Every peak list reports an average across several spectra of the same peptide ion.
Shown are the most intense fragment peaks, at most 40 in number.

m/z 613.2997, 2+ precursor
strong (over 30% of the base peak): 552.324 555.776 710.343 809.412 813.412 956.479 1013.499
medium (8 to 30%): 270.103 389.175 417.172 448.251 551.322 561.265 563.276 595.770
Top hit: DPGFVFDGLMK - very high
Chemical formula: C57H84N12O16S | Theoretical neutral mass: 1224.5849 Da | Explained intensity: 79% | Backbone bonds with an ion: 7 of 10 | Residues the ladder does not order: G8-K11
Fragment assignments: 270.103 b_3; 389.175 a_4; 417.172 b_4; 448.251 y_4; 555.776 y_10 2+; 563.276 y_5; 710.343 y_6; 809.412 y_7; 956.479 y_8; 1013.499 y_9

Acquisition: Sample source (organism): Zea mays. Acquired with CID fragmentation.